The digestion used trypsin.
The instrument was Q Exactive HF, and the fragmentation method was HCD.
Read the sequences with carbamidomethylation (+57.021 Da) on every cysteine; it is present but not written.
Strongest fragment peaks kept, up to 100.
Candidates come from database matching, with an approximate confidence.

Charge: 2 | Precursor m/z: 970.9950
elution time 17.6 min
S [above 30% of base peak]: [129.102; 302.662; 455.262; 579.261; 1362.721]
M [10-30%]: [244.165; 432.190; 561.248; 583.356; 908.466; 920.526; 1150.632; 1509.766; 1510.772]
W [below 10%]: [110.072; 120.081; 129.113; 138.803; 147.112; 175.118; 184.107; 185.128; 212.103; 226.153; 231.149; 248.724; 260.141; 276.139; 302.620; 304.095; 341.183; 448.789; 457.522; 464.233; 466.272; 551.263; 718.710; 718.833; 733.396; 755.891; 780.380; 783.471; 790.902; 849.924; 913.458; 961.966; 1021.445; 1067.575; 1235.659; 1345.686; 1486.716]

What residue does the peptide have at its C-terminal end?
Lysine (K).

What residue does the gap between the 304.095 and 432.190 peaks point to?
Here the gap is 128.095, a match for lysine (K) with its residue mass of 128.095.

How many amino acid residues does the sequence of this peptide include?
Its length is 17 residues.

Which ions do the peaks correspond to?
y(1) +K = 147.112; y(2) +P = 244.165; y(4) +PN = 455.262; y(5) +K = 583.356; y(7) +SL = 783.471; y(8) +H = 920.526; y(10) +MV = 1150.632; y(12) +PD = 1362.721; b(3) +DGM = 304.095; b(4) +K = 432.190; b(5) +F = 579.261; b(9) = 1021.445; b(13) = 1486.716; y(1)-H2O = 129.102; y(2)-H2O = 226.153; y(3)-NH3 = 341.183; y(12)-NH3 = 1345.686; b(5)-H2O = 561.248; a(5) = 551.263; internal PN-CO = 184.107; internal PN = 212.103; internal MK = 260.141; internal GMKF = 464.233; immonium H = 110.072; immonium F = 120.081

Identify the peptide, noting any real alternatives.
DGMKFPDMVHSLKPNPK - very high, 99%

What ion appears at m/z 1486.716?
m/z 1486.716 = b(13); the first 13 residues (DGMKFPDMVHSLK), charge 1+.

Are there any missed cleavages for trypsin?
Cleavage was missed after K4, for a total of 1.